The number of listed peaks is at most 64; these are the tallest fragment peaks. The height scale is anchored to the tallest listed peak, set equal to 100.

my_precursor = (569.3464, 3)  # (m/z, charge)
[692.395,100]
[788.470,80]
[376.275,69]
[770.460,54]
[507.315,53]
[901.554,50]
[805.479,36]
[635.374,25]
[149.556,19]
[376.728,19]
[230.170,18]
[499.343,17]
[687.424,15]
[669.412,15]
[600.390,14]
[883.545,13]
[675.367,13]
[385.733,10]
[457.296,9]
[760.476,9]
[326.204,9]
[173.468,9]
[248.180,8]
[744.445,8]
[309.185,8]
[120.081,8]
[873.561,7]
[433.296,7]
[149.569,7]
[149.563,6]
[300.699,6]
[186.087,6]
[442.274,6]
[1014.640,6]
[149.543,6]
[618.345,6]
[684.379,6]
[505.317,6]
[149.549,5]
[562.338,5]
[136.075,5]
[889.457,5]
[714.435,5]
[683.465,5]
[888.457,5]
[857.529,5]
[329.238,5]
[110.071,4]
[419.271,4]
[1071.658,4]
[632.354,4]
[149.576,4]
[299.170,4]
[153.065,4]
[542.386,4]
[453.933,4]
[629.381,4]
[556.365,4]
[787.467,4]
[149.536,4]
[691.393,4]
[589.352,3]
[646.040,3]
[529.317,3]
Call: [TMT6plex]-VGLTSTIIGQMK[TMT6plex] (99%)
Modifications: a TMT 6/10/11-plex tag on the N-terminus and a TMT 6/10/11-plex tag on K12 | Molecular formula: C70[13C]8H138N16[15N]2O21S | Calculated mass: 1705.0214 Da | Error: -2.3 ppm | Intensity explained: 71% | Bonds covered: 10 of 11 | Protein match: ATPase-like protein (CTHT_0069260, G0SHA0) | Residues: 448-459 | Protein's organism: Chaetomium thermophilum | Neutral mass: 1705.017 Da | Residues the ladder does not order: G2-L3
Peak identities: 186.087 internal GQ | 230.170 whole tag | 299.170 internal IGQ | 329.238 b1 | 376.275 y1 | 499.343 b3 | 507.315 y2 | 600.390 b4 | 618.345 y3-NH3 | 635.374 y3 | 669.412 b5-H2O | 675.367 y4-NH3 | 687.424 b5 | 692.395 y4 | 760.476 a6 | 770.460 b6-H2O | 788.470 b6 | 805.479 y5 | 873.561 a7 | 883.545 b7-H2O | 901.554 b7 | 1014.640 b8 | 1071.658 b9

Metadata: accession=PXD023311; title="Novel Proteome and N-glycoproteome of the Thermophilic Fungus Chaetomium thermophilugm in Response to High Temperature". Origin (species): Thermochaetoides thermophila. The sample: strain: CGMCC 3.17990; material: mycelium; medium: CCM medium; time: 3 days growth; temperature: 30, 50 and 55 °C mixed in one TMT set; fraction: 15. For digestion, trypsin was used. Spectra were recorded on Q Exactive Plus using HCD fragmentation.